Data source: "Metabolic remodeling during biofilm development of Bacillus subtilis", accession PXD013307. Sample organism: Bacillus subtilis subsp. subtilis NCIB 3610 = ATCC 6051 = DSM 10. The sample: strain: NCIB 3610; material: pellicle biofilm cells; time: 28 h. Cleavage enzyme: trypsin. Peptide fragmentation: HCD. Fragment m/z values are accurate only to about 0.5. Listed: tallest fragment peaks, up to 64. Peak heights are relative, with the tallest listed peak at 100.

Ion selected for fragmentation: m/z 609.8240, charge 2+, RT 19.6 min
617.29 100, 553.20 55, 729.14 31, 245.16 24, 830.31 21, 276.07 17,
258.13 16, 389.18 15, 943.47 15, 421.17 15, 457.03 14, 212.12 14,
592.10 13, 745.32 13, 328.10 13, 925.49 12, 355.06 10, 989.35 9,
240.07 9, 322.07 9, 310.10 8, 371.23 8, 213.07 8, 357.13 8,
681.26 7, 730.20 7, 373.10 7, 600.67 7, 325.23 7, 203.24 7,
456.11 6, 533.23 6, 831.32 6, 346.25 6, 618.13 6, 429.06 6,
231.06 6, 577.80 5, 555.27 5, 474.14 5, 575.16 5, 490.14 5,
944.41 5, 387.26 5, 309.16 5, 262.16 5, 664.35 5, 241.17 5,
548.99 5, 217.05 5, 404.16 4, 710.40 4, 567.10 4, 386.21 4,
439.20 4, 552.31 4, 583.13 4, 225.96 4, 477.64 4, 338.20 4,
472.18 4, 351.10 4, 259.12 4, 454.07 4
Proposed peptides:
1) M(ox)KLTPVEQEK [0.99]
Molecular formula: C52H91N13O18S | Calculated mass: 1217.6326 Da | Mass error: +0.7 ppm | Backbone bonds with an ion: 4 of 9 | From protein: Urease subunit gamma (ureA, P75030) | Protein positions: 1-10 | Measured neutral mass: 1217.633 Da
Annotated peaks: y2-H2O or b2-H2O = 258.13, y2 or b2 = 276.07, b3-H2O = 371.23, y3-H2O = 386.21, b3 = 389.18, y3 = 404.16, b4 = 490.14, y4 = 533.23, y6 = 729.14, y6 M+1 = 730.20, y7 = 830.31, y7 M+1 = 831.32, y8-H2O or b8-H2O = 925.49, y8 or b8 = 943.47